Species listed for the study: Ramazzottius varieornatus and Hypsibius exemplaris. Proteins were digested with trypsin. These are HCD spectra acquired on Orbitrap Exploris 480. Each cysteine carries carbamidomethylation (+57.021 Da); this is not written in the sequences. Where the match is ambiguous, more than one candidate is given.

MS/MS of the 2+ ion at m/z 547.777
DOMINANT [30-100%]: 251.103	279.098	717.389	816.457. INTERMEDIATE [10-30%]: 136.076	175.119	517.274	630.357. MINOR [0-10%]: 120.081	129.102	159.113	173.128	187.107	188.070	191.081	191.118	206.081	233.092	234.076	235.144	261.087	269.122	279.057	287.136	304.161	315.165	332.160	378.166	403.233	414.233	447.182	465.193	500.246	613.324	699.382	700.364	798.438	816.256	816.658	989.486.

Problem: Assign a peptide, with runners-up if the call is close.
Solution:
1. DYVSLNVER	99%

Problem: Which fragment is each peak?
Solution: {"a2": 251.103, "y6": 717.389, "y7": 816.457, "b2": 279.098, "y5": 630.357, "y4": 517.274, "y1": 175.119, "Imm-Y": 136.076, "b3": 378.166, "int VS": 187.107, "y3": 403.233, "y6-NH3": 700.364, "y6-H2O": 699.382, "y2": 304.161, "int SLN": 315.165, "int VSLN": 414.233, "y2-NH3": 287.136, "int VS-CO": 159.113, "y4-NH3": 500.246, "b2-H2O": 261.087, "b4": 465.193}

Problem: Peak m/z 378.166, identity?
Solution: Assignment for m/z 378.166: b3, i.e. the first 3 residues (DYV), charge 1+.